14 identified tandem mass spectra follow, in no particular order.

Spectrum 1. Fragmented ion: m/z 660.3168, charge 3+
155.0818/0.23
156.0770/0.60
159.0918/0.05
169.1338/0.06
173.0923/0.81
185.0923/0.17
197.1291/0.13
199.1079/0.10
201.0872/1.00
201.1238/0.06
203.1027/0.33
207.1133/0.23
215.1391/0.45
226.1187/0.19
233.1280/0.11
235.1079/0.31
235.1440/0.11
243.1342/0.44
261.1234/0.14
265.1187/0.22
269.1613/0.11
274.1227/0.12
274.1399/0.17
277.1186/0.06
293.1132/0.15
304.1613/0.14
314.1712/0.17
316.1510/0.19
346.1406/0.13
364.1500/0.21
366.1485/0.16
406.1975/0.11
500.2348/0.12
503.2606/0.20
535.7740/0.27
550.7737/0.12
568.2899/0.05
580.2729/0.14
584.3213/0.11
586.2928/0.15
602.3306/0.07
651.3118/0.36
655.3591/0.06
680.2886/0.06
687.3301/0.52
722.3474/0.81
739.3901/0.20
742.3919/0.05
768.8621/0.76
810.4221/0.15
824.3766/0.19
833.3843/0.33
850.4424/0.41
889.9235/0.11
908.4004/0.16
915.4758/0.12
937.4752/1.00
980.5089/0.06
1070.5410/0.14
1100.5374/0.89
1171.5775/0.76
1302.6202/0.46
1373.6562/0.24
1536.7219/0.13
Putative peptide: AEIEYAMAYSKAAFERE
Confidence: 90%
Peak assignments: y2+ 304.1613 | y4+ 580.2729 | y5+ 651.3118 | y6+ 722.3474 | y7+ 850.4424 | y8+ 937.4752 | y9+ 1100.5374 | y9++ 550.7737 | y10+ 1171.5775 | y10++ 586.2928 | y11+ 1302.6202 | y12+ 1373.6562 | y12++ 687.3301 | y13+ 1536.7219 | y13++ 768.8621 | y14++ 833.3843 | y15++ 889.9235 | b2+ 201.0872 | b3+ 314.1712 | y14-H2O++ 824.3766 | a2+ 173.0923 | int YA-CO 207.1133 | int EI-CO 215.1391 | int YA 235.1079 | int EI 243.1342 | int EY-CO 265.1187 | int AMA 274.1227 | int FE 277.1186 | int EY 293.1132 | int EYA-H2O 346.1406 | int EYA 364.1500 | int YAM 366.1485 | int IEY 406.1975

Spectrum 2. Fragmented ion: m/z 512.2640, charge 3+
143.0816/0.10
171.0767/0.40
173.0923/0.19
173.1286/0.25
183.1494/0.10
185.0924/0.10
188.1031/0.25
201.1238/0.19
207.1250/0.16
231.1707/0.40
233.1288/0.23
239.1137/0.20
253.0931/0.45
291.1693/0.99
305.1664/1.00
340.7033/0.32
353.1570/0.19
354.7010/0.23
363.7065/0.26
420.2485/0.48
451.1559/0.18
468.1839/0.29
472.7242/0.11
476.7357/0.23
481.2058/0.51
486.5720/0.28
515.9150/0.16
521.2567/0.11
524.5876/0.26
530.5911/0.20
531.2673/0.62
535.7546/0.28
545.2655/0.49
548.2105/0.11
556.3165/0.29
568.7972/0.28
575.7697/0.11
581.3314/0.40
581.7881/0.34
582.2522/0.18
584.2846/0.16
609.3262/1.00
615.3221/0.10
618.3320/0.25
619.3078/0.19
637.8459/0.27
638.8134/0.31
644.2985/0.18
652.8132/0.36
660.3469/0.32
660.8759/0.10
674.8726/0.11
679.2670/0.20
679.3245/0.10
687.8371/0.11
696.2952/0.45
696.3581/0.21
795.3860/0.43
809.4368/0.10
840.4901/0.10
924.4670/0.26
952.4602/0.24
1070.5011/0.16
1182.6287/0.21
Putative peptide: NTHDLDFRAPHVL
Confidence: 99%
Peak assignments: y2+ 231.1707 | y7++ 420.2485 | y10+ 1182.6287 | y11++ 660.3469 | b3+ 353.1570 | b4+ 468.1839 | b6+ 696.2952 | b9+ 1070.5011 | b9++ 535.7546 | b10++ 584.2846 | b11++ 652.8132 | b4-NH3+ 451.1559 | b6-NH3+ 679.2670 | b10-NH3++ 575.7697 | b11-NH3++ 644.2985 | a2+ 188.1031 | int HDLD 481.2058

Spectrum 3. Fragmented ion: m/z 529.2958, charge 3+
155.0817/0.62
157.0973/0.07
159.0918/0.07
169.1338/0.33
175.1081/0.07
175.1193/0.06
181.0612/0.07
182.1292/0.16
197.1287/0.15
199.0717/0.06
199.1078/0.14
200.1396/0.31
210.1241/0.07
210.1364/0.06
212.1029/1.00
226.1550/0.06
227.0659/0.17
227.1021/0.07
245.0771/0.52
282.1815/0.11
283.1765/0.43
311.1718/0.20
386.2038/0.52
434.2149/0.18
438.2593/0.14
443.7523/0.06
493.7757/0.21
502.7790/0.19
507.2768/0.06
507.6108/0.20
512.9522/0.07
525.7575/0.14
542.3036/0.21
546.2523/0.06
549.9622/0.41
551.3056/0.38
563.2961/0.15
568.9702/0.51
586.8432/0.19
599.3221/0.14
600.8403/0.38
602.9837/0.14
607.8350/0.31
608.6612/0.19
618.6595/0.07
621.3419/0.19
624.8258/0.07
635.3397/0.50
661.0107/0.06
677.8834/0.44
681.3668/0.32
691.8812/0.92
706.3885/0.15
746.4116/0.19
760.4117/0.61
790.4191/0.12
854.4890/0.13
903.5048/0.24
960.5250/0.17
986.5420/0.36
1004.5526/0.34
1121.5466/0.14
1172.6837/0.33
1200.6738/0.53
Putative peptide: AKERASFITPVPGGVG
Confidence: 98%
Peak assignments: y2+ 175.1081 | y5+ 386.2038 | b2+ 200.1396 | b7+ 790.4191 | b8+ 903.5048 | b9+ 1004.5526 | b9++ 502.7790 | b10++ 551.3056 | b11+ 1200.6738 | b11++ 600.8403 | b13++ 677.8834 | b14++ 706.3885 | y2-H2O+ 157.0973 | b2-H2O+ 182.1292 | b3-H2O+ 311.1718 | b9-H2O+ 986.5420 | b9-H2O++ 493.7757 | b10-H2O++ 542.3036 | a11+ 1172.6837 | int PGG 212.1029

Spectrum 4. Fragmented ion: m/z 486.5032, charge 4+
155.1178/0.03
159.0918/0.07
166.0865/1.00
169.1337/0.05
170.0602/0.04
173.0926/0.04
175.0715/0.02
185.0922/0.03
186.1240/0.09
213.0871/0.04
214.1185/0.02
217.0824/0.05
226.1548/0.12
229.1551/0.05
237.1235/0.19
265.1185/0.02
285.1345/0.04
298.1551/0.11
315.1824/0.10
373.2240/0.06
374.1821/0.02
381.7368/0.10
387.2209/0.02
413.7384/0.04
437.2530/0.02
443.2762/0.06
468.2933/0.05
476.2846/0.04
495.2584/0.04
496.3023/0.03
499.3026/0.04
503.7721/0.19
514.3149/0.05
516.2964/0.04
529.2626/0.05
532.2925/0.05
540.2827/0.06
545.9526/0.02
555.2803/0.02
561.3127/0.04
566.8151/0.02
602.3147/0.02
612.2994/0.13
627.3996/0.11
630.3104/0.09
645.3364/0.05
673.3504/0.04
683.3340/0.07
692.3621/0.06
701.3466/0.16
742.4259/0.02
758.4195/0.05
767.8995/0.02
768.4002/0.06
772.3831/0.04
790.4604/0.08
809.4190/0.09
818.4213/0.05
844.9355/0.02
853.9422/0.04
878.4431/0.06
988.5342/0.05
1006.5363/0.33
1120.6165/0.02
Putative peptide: KWKALYTDPKSSETAAF
Confidence: 99%
Peak assignments: y1+ 166.0865 | y2+ 237.1235 | b2+ 315.1824 | b3+ 443.2762 | b4+ 514.3149 | b5+ 627.3996 | b6+ 790.4604 | b8+ 1006.5363 | b8++ 503.7721 | b13++ 767.8995 | b14++ 818.4213 | b14+++ 545.9526 | b15++ 853.9422 | b2-NH3+ 298.1551 | b4-H2O+ 496.3023 | b6-NH3++ 387.2209 | b7-H2O++ 437.2530 | b8-H2O+ 988.5342 | b8-NH3++ 495.2584 | b14-H2O++ 809.4190 | b15-H2O++ 844.9355 | int TA 173.0926 | int SS 175.0715 | int DP-CO 185.0922 | int DP 213.0871 | int TD 217.0824 | int PK 226.1548 | int YT 265.1185 | int KALY 476.2846 | int WKAL 499.3026 | int PKSSE 529.2626 | int PKSSET 630.3104 | Imm-W 159.0918

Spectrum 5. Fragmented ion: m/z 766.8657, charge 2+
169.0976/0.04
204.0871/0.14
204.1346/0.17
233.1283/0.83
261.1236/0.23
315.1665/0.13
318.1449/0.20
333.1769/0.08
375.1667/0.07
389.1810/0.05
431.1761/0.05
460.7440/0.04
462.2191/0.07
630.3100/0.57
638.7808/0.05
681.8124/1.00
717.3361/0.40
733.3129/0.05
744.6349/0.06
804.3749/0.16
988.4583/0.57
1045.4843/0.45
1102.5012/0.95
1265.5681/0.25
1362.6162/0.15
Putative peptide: VAPYGGPSSSPAEEGK
Confidence: 99%
Peak assignments: y2+ 204.1346 | y3+ 333.1769 | y4+ 462.2191 | y6+ 630.3100 | y7+ 717.3361 | y8+ 804.3749 | y10+ 988.4583 | y11+ 1045.4843 | y12+ 1102.5012 | y13+ 1265.5681 | y14+ 1362.6162 | y14++ 681.8124 | y3-H2O+ 315.1665 | int AP 169.0976 | int PY-CO 233.1283 | int PY 261.1236 | int PYG 318.1449 | int PYGG 375.1667 | int APYG 389.1810

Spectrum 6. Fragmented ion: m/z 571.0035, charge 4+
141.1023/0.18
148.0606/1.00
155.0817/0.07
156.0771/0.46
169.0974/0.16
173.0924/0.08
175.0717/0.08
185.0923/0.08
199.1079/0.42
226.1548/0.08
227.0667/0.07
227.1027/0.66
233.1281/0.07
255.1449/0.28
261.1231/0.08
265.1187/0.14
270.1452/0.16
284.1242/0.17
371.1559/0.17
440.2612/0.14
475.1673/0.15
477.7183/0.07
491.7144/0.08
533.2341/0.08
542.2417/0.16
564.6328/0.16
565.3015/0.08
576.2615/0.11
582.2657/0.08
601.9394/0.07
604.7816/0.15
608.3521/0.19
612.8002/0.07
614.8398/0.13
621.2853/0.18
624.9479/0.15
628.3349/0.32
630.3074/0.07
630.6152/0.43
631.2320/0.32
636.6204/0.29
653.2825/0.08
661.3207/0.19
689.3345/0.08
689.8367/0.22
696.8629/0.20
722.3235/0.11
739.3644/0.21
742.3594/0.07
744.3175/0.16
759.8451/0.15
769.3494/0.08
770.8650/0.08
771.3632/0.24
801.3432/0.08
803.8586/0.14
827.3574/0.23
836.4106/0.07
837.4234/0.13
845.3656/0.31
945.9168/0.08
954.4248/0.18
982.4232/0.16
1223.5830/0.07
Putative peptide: DDREDITHTYKYPEGSPEE
Confidence: 90%
Peak assignments: y1+ 148.0606 | b5+ 631.2320 | b6+ 744.3175 | b7+ 845.3656 | b8+ 982.4232 | b8++ 491.7144 | b9++ 542.2417 | b12++ 769.3494 | b16++ 954.4248 | b16+++ 636.6204 | b7-H2O+ 827.3574 | b9-H2O++ 533.2341 | b16-NH3++ 945.9168 | int PEG 284.1242 | int PEGS 371.1559

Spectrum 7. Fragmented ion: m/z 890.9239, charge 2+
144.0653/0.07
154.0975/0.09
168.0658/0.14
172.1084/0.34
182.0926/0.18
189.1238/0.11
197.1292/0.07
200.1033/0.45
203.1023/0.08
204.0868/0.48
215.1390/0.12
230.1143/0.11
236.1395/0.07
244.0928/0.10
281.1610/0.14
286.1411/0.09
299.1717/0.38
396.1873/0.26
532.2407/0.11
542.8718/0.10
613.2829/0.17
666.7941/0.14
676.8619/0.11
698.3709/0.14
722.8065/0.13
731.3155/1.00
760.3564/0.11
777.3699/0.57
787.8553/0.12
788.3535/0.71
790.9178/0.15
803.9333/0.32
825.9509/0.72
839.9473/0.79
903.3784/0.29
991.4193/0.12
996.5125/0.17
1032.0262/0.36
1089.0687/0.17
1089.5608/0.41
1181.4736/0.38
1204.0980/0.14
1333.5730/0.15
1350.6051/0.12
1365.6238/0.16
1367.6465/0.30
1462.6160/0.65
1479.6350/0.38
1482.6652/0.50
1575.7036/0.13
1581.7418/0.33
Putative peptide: QAVDYDGSRTQEEIVA
Confidence: 90%
Peak assignments: y2+ 189.1238 | y10+ 1089.5608 | y12+ 1367.6465 | y13+ 1482.6652 | y14+ 1581.7418 | b2+ 200.1033 | b3+ 299.1717 | b12+ 1350.6051 | b13+ 1479.6350 | b2-H2O+ 182.0926 | b3-H2O+ 281.1610 | b4-H2O+ 396.1873 | b12-NH3+ 1333.5730 | b12-H2O++ 666.7941 | b13-NH3+ 1462.6160 | b13-H2O++ 731.3155 | b14-NH3+ 1575.7036 | b14-H2O++ 787.8553 | b14-NH3++ 788.3535 | a2+ 172.1084 | int TQ 230.1143 | int AVD 286.1411

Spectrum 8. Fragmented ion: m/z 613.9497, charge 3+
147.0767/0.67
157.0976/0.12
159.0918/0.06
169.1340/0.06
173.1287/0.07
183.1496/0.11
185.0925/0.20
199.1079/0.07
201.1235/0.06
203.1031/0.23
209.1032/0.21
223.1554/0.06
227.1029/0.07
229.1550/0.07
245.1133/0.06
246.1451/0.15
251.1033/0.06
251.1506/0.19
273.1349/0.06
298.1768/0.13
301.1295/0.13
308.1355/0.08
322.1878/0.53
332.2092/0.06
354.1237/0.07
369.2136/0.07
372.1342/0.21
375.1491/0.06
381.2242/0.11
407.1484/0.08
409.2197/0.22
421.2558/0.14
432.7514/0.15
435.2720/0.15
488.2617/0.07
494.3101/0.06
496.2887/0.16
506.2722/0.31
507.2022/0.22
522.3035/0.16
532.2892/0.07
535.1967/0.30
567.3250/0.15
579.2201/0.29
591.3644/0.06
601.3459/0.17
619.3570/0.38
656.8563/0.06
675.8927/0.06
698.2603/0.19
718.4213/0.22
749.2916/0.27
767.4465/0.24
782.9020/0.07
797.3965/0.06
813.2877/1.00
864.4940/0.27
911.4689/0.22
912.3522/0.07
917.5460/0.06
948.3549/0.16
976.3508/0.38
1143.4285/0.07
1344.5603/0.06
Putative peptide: M[Oxidation]SHYYDYPSIAHLVQ
Confidence: 99%
Peak assignments: y1+ 147.0767 | y2+ 246.1451 | y4+ 496.2887 | y5+ 567.3250 | y7+ 767.4465 | y8+ 864.4940 | y8++ 432.7514 | b3+ 372.1342 | b4+ 535.1967 | b5+ 698.2603 | b6+ 813.2877 | b6++ 407.1484 | b7+ 976.3508 | b11+ 1344.5603 | b3-CH4SO+ 308.1355 | b3-H2O+ 354.1237 | b6-CH4SO+ 749.2916 | b7-CH4SO+ 912.3522 | a4+ 507.2022 | a7+ 948.3549 | int PSI 298.1768 | int IAH 322.1878 | int PSIA 369.2136 | int SIAH 409.2197 | int AHLV 421.2558 | int IAHL 435.2720 | int PSIAH 506.2722 | int HYYD 579.2201 | int PSIAHL 619.3570

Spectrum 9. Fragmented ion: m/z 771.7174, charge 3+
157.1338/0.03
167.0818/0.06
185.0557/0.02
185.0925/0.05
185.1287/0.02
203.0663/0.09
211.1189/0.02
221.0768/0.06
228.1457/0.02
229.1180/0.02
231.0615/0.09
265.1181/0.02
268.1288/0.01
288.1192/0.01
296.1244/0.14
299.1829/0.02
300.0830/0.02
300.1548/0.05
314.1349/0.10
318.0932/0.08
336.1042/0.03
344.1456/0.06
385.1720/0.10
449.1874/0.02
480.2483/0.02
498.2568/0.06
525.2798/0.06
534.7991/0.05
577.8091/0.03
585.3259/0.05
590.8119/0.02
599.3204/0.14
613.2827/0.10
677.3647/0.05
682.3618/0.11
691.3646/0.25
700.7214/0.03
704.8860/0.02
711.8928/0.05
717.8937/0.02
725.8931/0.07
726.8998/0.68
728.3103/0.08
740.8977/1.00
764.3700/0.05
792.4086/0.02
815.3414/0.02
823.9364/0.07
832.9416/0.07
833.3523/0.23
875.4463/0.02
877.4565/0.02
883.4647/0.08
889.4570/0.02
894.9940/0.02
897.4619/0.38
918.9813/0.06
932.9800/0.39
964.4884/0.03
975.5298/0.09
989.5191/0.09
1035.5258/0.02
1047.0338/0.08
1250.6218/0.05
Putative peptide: ARAPETRSQVTPSVPSEALDDS
Confidence: 99%
Peak assignments: y2+ 221.0768 | y3+ 336.1042 | y4+ 449.1874 | y8+ 833.3523 | b2+ 228.1457 | b3+ 299.1829 | b5+ 525.2798 | b11++ 599.3204 | b13++ 691.3646 | b14++ 740.8977 | b16++ 832.9416 | b17++ 897.4619 | b18++ 932.9800 | b19++ 989.5191 | b20++ 1047.0338 | y2-H2O+ 203.0663 | y3-H2O+ 318.0932 | y8-H2O+ 815.3414 | b2-NH3+ 211.1189 | b11-NH3++ 590.8119 | b13-H2O++ 682.3618 | b16-H2O++ 823.9364 | int AL-CO 157.1338 | int PS-H2O 167.0818 | int PS 185.0925 | int AL 185.1287 | int LD 229.1180 | int DD 231.0615 | int SEA 288.1192 | int PSE-H2O 296.1244 | int ALD 300.1548 | int PSE 314.1349 | int LDD 344.1456 | int PSEA 385.1720 | int PSEAL 498.2568 | int PSEALD 613.2827

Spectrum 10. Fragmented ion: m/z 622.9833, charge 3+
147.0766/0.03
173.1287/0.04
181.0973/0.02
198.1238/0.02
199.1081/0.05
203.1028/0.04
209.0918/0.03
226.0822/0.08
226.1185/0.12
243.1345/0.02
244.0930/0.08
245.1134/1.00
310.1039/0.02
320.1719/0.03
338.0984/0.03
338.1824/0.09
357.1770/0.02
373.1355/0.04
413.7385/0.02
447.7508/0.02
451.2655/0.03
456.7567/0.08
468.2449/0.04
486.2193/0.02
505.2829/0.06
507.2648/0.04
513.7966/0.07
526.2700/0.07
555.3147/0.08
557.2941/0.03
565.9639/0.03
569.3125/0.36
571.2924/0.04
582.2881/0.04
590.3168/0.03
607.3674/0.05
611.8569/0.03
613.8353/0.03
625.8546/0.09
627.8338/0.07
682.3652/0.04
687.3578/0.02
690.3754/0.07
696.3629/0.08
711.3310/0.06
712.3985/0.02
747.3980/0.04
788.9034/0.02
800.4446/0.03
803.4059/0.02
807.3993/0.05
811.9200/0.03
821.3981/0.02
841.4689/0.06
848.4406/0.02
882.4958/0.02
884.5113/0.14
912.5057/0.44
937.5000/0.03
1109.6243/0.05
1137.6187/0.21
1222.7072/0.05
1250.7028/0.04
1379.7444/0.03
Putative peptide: SLHLRFSAPQIENEPE
Confidence: 99%
Peak assignments: y2+ 245.1134 | b3+ 338.1824 | b4+ 451.2655 | b5+ 607.3674 | b7+ 841.4689 | b8+ 912.5057 | b8++ 456.7567 | b9++ 505.2829 | b10+ 1137.6187 | b10++ 569.3125 | b11+ 1250.7028 | b11++ 625.8546 | b12+ 1379.7444 | b12++ 690.3754 | b13++ 747.3980 | b14++ 811.9200 | b3-H2O+ 320.1719 | b8-H2O++ 447.7508 | b14-NH3++ 803.4059 | a2+ 173.1287 | a8+ 884.5113 | a10+ 1109.6243 | a11+ 1222.7072 | int PQ-CO 198.1238 | int EN-H2O 226.0822 | int PQ 226.1185 | int IE 243.1345 | int EN 244.0930 | int IEN 357.1770 | int ENE 373.1355 | int PQIE 468.2449 | int IENE 486.2193 | int PQIEN 582.2881 | int PQIENE 711.3310

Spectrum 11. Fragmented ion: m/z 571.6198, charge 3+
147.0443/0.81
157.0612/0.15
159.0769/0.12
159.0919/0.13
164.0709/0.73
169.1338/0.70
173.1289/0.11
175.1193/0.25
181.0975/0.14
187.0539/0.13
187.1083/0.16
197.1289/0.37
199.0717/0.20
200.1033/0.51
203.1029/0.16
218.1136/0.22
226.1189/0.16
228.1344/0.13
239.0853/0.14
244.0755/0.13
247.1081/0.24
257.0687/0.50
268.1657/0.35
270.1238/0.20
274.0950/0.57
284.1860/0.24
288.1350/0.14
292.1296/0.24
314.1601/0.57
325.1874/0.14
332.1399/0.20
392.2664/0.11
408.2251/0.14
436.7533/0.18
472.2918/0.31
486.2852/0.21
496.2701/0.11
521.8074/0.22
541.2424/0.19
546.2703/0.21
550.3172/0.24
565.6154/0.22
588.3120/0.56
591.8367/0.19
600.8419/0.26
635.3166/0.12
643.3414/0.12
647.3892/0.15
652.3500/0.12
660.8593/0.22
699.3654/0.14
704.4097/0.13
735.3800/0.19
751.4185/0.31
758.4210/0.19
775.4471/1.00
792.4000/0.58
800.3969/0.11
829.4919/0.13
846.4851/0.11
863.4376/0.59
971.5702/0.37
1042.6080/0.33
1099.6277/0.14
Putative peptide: EWKDYKAGFGNLER
Confidence: 99%
Peak assignments: y1+ 175.1193 | y5+ 588.3120 | y6+ 735.3800 | y7+ 792.4000 | y8+ 863.4376 | y9++ 496.2701 | y11++ 635.3166 | y12++ 699.3654 | b4-H2O+ 541.2424 | a2+ 288.1350 | precursor-H2O+++ 565.6154 | Imm-W 159.0919

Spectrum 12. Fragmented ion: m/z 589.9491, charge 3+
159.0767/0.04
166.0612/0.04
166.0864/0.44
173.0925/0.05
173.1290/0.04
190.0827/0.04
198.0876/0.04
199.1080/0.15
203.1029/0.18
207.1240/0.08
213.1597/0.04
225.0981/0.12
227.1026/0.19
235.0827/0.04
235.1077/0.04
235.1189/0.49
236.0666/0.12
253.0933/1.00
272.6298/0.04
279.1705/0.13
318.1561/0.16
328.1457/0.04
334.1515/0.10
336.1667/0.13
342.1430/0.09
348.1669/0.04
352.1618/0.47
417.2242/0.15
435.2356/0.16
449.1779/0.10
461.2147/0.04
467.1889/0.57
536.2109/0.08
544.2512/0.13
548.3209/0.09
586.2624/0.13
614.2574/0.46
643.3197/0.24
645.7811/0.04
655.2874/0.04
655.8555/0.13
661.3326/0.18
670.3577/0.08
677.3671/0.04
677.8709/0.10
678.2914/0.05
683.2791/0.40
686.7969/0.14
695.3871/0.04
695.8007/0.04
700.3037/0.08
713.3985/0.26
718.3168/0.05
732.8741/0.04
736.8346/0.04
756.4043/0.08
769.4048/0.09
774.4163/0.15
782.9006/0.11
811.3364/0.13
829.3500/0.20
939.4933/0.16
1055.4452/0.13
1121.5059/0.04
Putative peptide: DHVDFSQPEPHTVLF
Confidence: 99%
Peak assignments: y1+ 166.0864 | y2+ 279.1705 | y6+ 713.3985 | y8+ 939.4933 | b2+ 253.0933 | b3+ 352.1618 | b4+ 467.1889 | b5+ 614.2574 | b7+ 829.3500 | b9+ 1055.4452 | b12++ 695.8007 | y6-H2O+ 695.3871 | b2-H2O+ 235.0827 | b3-H2O+ 334.1515 | b4-H2O+ 449.1779 | b6-H2O+ 683.2791 | b6-H2O++ 342.1430 | b7-H2O+ 811.3364 | b12-H2O++ 686.7969 | a2+ 225.0981 | a5+ 586.2624 | int PE-CO 199.1080 | int PH-CO 207.1240 | int VL 213.1597 | int PE 227.1026 | int FS 235.1077 | int PH 235.1189 | int PHT-H2O 318.1561 | int PHT 336.1667 | int PHTV 435.2356 | int PEPH 461.2147 | int PHTVL 548.3209 | int PEPHTV 661.3326

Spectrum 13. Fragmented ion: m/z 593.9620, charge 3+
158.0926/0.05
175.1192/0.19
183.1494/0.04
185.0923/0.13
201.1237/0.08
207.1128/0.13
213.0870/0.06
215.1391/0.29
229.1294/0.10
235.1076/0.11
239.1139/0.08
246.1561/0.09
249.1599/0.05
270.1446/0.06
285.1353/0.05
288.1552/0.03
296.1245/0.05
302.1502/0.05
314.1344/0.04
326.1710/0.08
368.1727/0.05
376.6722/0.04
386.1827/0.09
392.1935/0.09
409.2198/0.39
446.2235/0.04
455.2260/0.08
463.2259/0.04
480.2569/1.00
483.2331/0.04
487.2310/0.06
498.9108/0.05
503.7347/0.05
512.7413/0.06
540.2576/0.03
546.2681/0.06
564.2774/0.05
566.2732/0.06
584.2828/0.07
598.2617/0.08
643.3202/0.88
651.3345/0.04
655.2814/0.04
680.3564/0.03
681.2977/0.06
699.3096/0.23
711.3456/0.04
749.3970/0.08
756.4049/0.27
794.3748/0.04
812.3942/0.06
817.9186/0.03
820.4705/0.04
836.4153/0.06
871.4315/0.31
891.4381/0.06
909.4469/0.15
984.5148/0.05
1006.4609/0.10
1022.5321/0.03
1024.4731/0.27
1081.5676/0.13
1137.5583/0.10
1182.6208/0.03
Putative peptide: DPTFHTPLDLYAYAR
Confidence: 99%
Peak assignments: y1+ 175.1192 | y2+ 246.1561 | y3+ 409.2198 | y4+ 480.2569 | y5+ 643.3202 | y6+ 756.4049 | y7+ 871.4315 | y8+ 984.5148 | y9+ 1081.5676 | y10+ 1182.6208 | b2+ 213.0870 | b3+ 314.1344 | b5+ 598.2617 | b6+ 699.3096 | b8+ 909.4469 | b8++ 455.2260 | b9+ 1024.4731 | b9++ 512.7413 | b10+ 1137.5583 | y1-NH3+ 158.0926 | y2-NH3+ 229.1294 | y3-NH3+ 392.1935 | y4-NH3+ 463.2259 | y11-H2O++ 651.3345 | b3-H2O+ 296.1245 | b6-H2O+ 681.2977 | b8-H2O+ 891.4381 | b8-H2O++ 446.2235 | b9-H2O+ 1006.4609 | b9-H2O++ 503.7347 | b14-H2O++ 794.3748 | a2+ 185.0923 | int YA-CO 207.1128 | int YA 235.1076 | int HT 239.1139 | int FH 285.1353 | int PLD 326.1710 | int TFH-H2O 368.1727 | int TFH 386.1827 | int PTFH 483.2331 | int TFHT 487.2310 | int PTFHT 584.2828

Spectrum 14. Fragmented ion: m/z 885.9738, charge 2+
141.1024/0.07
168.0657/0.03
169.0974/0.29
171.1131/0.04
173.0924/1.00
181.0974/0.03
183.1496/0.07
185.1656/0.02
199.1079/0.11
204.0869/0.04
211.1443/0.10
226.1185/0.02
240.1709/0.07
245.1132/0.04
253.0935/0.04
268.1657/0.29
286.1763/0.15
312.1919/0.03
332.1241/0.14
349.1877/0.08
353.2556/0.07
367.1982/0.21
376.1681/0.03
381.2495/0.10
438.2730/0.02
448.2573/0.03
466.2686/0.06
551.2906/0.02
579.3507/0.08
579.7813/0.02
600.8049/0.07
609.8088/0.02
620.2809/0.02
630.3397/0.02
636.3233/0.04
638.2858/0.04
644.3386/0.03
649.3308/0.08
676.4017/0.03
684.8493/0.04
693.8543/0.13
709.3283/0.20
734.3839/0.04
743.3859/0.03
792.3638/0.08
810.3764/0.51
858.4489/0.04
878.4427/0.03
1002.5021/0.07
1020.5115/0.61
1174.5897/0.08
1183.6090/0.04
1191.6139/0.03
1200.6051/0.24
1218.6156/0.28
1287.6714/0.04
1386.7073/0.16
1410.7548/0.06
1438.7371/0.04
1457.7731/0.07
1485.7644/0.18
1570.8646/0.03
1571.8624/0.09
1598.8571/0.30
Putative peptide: GDLSQHATPLPTPAVLPG
Confidence: 90%
Peak assignments: y2+ 173.0924 | y3+ 286.1763 | b6+ 638.2858 | b7+ 709.3283 | b8+ 810.3764 | b10+ 1020.5115 | b12+ 1218.6156 | b12++ 609.8088 | b14+ 1386.7073 | b14++ 693.8543 | b15+ 1485.7644 | b15++ 743.3859 | b16+ 1598.8571 | y3-H2O+ 268.1657 | b6-H2O+ 620.2809 | b8-H2O+ 792.3638 | b10-H2O+ 1002.5021 | b12-H2O+ 1200.6051 | b12-H2O++ 600.8049 | b13-H2O++ 649.3308 | b14-H2O++ 684.8493 | b15-H2O++ 734.3839 | a15+ 1457.7731 | a16+ 1570.8646 | int PA-CO 141.1024 | int PA 169.0974 | int AV 171.1131 | int TP-H2O 181.0974 | int PL-CO 183.1496 | int TP 199.1079 | int PL 211.1443 | int TPL 312.1919 | int PTPA 367.1982 | int PAVL 381.2495 | int PTPAV 466.2686 | int PTPAVL 579.3507

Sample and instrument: The study identifies MHC class II peptides from Francisella tularensis presented by mouse bone marrow-derived dendritic cells infected with the LVS strain or its dsbA deletion mutant, with lipopolysaccharide-stimulated uninfected cells as controls. It also compares the proteomes of in vitro cultured LVS and LVS dsbA mutant bacteria by label-free quantitation. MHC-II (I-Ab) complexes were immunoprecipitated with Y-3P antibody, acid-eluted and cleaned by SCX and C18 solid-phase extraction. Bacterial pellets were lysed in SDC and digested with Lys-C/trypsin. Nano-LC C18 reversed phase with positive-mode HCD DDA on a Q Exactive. Digestion protocol: none (no protease). The instrument was Q Exactive.